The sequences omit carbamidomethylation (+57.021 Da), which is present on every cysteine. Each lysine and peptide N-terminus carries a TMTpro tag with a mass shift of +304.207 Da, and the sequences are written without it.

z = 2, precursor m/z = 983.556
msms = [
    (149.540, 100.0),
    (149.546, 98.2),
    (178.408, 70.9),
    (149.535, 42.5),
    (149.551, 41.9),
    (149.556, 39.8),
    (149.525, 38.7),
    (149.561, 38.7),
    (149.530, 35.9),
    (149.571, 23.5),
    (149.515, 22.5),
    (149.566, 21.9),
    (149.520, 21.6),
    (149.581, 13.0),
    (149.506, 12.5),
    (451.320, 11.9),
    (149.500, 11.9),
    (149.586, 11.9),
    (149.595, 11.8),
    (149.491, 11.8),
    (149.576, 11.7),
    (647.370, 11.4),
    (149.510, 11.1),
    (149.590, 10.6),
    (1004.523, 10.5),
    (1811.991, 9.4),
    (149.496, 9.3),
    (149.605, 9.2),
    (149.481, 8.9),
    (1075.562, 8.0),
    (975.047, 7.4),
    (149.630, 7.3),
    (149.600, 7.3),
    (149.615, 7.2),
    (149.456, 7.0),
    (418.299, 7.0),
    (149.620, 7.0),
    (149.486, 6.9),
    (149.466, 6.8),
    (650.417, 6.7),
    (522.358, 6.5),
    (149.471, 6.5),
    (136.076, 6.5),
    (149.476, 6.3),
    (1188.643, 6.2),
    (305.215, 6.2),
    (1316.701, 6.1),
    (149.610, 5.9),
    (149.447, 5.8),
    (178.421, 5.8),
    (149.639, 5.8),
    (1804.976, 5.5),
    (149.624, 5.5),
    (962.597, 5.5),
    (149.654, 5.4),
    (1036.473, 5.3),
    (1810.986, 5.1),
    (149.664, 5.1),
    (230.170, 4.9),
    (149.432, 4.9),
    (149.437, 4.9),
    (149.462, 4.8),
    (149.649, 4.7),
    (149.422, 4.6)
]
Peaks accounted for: 451.320 = y1; 647.370 = b3; 1004.523 = b6; 1075.562 = b7; 975.047 = precursor-NH3++; 418.299 = b1; 650.417 = y3; 522.358 = y2; 1188.643 = b8; 305.215 = intact tag; 1316.701 = b9; 962.597 = y6
Candidate peptides:
- LNDLEDALQQAK: 90%
Mods: only the fixed ones
Molecular formula: C73[13C]14H146N18[15N]4O28
Theoretical neutral mass: 1965.1028 Da
Intensity explained: 9%
Bond coverage: 8 of 11
Protein match: Keratin, type II cytoskeletal 1 (KRT1, P04264)
Organism: Homo sapiens
Observed mass: 1965.097 Da
Stretches of unproven order: N2-D3, L4-D6

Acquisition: The origin of the sample is Homo sapiens. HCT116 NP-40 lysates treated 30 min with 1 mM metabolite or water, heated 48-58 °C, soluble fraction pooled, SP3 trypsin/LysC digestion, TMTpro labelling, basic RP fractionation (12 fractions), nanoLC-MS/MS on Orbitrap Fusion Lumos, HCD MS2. Experimental condition: strain: HCT116; material: cell lysate; extract: soluble fraction after 48-58 °C heat gradient; multiplexed treatments: water control, O-acetyl-ADP-ribose, ADP-ribose, nicotinamide, NAD, AMP (1 mM each). Peptides were generated by digestion with trypsin. MS/MS on Orbitrap Fusion Lumos, fragmentation by HCD.